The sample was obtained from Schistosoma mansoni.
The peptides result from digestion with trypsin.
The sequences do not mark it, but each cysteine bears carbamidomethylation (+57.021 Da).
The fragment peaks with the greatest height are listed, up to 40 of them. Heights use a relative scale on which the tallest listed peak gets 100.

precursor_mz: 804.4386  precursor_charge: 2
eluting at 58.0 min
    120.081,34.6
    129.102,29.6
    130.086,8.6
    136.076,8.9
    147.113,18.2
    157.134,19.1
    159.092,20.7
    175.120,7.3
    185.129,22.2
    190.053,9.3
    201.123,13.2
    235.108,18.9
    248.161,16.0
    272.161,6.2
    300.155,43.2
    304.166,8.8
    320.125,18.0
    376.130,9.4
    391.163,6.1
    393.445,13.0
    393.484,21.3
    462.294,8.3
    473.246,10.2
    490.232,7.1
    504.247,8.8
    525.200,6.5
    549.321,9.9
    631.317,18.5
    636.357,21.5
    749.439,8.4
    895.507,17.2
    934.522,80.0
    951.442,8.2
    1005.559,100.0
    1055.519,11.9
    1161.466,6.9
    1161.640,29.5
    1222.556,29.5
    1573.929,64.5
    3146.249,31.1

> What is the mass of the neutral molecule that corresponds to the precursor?
1606.863 Da, i.e. (m/z − 1.00728) × 2.

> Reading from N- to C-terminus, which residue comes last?
K, lysine.

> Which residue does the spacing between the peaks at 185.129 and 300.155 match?
Difference 115.026, in line with aspartate (D) (residue mass 115.027).

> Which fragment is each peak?
immonium F: 120.08
y1-18: 129.10
y1-17: 130.09
y1: 147.11
a2: 157.13
b2: 185.13
internal LS: 201.12
y2: 248.16
a3: 272.16
b3: 300.16
internal FGV: 304.17
internal DFG: 320.13
internal ADFG: 391.16
y4: 462.29
b5: 504.25
y5: 549.32
y6: 636.36
y7: 749.44
y9: 934.52
y10: 1005.56
y12: 1161.64

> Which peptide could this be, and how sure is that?
LADFGVAGQLSSTITK
Reliability: 0.99

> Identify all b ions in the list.
b2, b3 and b5.

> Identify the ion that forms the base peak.
The peak at m/z 1005.559 comes from y10, that is, the last 10 residues (AGQLSSTITK), charge 1+.

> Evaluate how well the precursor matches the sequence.
m/z (calc) = 804.4356; error = +3.7 ppm.

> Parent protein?
non-specific serine/threonine protein kinase (G4VR95), residues 155 to 170.